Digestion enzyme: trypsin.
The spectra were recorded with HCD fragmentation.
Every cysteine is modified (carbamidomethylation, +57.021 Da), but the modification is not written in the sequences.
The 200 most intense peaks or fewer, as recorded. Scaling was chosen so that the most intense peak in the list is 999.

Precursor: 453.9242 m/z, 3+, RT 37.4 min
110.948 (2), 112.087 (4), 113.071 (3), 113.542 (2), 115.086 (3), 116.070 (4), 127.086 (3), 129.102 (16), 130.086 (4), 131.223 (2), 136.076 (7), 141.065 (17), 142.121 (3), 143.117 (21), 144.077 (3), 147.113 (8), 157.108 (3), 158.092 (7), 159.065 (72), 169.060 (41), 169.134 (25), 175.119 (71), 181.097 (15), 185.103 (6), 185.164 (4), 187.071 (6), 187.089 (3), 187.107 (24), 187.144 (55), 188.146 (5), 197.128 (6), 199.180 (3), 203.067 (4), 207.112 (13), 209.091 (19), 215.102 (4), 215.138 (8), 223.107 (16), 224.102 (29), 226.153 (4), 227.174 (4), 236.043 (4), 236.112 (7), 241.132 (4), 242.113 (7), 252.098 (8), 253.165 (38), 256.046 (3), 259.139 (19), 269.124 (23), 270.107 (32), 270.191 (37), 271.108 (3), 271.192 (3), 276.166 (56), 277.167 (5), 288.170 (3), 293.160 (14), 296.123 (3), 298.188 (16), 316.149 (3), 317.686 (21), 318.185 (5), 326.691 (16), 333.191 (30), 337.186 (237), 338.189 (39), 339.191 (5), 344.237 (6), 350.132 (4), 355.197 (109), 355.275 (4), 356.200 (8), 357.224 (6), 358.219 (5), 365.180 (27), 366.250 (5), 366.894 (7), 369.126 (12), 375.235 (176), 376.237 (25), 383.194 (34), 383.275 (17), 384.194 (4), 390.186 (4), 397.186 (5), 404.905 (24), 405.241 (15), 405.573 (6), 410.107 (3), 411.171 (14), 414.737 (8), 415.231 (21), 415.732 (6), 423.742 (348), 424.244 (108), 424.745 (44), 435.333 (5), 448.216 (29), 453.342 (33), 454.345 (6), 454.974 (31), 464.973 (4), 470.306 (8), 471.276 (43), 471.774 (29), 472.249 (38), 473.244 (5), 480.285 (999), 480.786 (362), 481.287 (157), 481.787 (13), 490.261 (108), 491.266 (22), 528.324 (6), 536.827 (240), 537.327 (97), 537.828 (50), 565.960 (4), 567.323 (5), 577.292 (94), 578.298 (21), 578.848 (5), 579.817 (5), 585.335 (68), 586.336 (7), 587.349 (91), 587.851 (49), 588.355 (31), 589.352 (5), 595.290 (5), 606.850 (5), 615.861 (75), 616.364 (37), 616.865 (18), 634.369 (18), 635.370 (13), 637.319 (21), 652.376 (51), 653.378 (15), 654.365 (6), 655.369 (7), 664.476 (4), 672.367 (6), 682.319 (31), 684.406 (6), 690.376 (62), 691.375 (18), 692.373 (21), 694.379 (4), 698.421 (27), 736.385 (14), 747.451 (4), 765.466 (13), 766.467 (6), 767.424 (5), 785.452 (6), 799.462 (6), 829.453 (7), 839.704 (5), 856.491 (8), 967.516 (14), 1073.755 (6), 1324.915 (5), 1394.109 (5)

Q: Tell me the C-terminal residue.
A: Arginine, written R.

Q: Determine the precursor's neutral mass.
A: 1358.751 Da. Working: subtract the proton mass 1.00728 from the m/z, then multiply by 3.

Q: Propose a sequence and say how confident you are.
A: EGTIIRLSDVTR (99%)

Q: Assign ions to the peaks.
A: imm(R-NH3) (112.087); y1-H2O (157.108); y1-NH3 (158.092); b2-H2O (169.060); y1 (175.119); b2 (187.071); internal DV-CO (187.107); internal TI-CO (187.144); internal TI-CO isotope (188.146); internal TI-H2O (197.128); internal II-CO (199.180); internal SD (203.067); internal DV (215.102); internal TI (215.138); internal II (227.174); y2-NH3 (259.139); b3-H2O (270.107); internal IR (270.191); b3-H2O isotope (271.108); internal IR isotope (271.192); y2 (276.166); y2 isotope (277.167); internal LSD (316.149); b6-H2O++ (326.691); y3-H2O (357.224); y9+++ (358.219); y3 (375.235); y3 isotope (376.237); b4-H2O (383.194); internal IIR (383.275); b4-H2O isotope (384.194); y7-H2O++ (414.737); y7-NH3++ (415.231); y7-NH3++ isotope (415.732); y7++ (423.742); y7++ isotope (424.244); y7++ 2nd isotope (424.745); internal IRLS (470.306); y8-H2O++ (471.276); y8-H2O++ isotope (471.774); y4-H2O (472.249); y8++ (480.285); y8++ isotope (480.786); y8++ 2nd isotope (481.287); y8++ 3rd isotope (481.787); y4 (490.261); y4 isotope (491.266); y9++ (536.827); y9++ isotope (537.327); y9++ 2nd isotope (537.828); y5 (577.292); y5 isotope (578.298); y10++ (587.349); y10++ isotope (587.851); y10++ 2nd isotope (588.355); y11-H2O++ (606.850); y11++ (615.861); y11++ isotope (616.364); y11++ 2nd isotope (616.865); b6-H2O (652.376); b6-H2O isotope (653.378); y6-H2O (672.367); y6 (690.376); y6 isotope (691.375); b7-H2O (765.466); b7-H2O isotope (766.467); y7-NH3 (829.453); b9-H2O (967.516)